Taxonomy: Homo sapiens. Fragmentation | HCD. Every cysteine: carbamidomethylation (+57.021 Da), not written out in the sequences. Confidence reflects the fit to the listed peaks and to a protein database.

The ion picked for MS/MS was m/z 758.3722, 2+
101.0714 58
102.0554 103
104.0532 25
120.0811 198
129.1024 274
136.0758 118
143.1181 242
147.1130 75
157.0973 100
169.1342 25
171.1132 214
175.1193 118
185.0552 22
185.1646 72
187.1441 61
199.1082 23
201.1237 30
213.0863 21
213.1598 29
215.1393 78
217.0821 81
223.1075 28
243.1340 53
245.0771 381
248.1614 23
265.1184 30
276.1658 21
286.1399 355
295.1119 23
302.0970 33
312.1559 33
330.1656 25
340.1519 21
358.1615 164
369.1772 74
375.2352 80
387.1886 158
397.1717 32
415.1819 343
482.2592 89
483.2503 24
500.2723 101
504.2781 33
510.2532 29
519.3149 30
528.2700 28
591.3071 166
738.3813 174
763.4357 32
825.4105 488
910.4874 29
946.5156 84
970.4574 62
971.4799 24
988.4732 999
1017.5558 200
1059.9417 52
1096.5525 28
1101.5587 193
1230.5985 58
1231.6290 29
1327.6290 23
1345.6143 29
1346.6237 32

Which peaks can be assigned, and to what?
102.0554 (Imm-E), 120.0811 (Imm-F), 136.0758 (Imm-Y), 143.1181 (a2), 171.1132 (b2), 175.1193 (y1), 201.1237 (internal SL), 215.1393 (internal EI-CO), 217.0821 (internal SE), 243.1340 (internal EI), 245.0771 (internal DE), 286.1399 (b3), 312.1559 (internal ESL-H2O), 330.1656 (internal ESL), 340.1519 (internal LDE-H2O), 358.1615 (internal LDE), 375.2352 (y3), 387.1886 (a4), 397.1717 (b4-H2O), 415.1819 (b4), 500.2723 (a5), 504.2781 (y4), 510.2532 (b5-H2O), 528.2700 (b5), 591.3071 (y5), 738.3813 (y6), 825.4105 (y7), 970.4574 (y8-H2O), 988.4732 (y8), 1101.5587 (y9), 1230.5985 (y10), 1327.6290 (y11-H2O), 1345.6143 (y11), 1346.6237 (y11 13C)

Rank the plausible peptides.
1) GLDEIYSFSESLR: 0.99

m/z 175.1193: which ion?
mz=175.1193; ion=y1; description=the last residue (R), charge 1+